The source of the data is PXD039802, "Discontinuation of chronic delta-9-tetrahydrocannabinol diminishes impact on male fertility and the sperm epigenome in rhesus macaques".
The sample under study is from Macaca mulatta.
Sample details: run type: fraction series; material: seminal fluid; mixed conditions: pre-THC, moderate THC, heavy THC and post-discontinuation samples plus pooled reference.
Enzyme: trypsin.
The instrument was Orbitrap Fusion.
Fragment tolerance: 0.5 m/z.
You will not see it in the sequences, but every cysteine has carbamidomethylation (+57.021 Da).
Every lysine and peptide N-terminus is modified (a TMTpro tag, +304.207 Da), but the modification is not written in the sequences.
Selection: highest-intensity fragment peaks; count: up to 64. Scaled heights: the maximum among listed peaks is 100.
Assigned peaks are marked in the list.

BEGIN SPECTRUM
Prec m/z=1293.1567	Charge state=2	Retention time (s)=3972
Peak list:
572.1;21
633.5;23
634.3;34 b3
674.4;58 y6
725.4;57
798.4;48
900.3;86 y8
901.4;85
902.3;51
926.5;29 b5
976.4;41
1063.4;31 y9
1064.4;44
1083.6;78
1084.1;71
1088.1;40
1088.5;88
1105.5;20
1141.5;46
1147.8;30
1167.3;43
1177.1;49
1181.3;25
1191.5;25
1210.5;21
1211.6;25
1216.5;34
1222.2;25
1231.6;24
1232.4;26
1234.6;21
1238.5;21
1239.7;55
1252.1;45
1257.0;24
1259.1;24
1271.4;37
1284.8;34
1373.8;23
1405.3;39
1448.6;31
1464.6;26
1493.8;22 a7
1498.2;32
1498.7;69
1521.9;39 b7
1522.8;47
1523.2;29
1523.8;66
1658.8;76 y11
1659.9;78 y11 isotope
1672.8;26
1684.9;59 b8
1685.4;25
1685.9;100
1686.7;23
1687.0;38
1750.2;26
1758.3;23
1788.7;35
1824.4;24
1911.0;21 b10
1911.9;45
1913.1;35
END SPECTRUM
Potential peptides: {"DITYEYKYPEGSPEER as its M+1 isotope": "90%"}
Modifications: only the fixed ones
Monoisotopic mass: 2583.2990 Da
Intensity explained: 21%
Bonds covered: 5 of 15
Precursor neutral mass: 2584.299 Da (M+1 peak)
Stretches of unproven order: D1-T3, Y4-E5, Y6-K7, P9-E10, G11-R16